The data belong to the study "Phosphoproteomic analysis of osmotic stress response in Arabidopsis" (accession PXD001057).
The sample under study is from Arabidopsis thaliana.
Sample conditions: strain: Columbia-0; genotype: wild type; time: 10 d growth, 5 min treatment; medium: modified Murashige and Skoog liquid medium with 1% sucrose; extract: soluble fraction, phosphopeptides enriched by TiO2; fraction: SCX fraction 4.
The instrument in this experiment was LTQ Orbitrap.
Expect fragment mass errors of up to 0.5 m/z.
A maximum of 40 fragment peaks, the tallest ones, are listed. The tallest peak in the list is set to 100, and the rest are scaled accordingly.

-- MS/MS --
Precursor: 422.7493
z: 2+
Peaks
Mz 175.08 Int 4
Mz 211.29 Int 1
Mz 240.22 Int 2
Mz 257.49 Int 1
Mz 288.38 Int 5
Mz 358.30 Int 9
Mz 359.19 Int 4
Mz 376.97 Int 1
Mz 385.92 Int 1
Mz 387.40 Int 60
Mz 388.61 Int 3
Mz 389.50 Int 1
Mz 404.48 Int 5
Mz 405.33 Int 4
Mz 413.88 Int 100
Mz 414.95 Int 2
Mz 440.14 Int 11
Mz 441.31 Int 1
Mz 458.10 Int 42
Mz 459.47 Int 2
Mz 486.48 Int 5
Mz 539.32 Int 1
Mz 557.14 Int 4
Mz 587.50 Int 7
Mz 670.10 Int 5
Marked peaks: 413.88 is p-18^2, 387.40 is y3, 458.10 is b5, 440.14 is b5-18, 587.50 is y5, 288.38 is y2, 670.10 is b7, 557.14 is b6, 175.08 is y1
Peptide call: N(+0.98)AAISVLR - 50%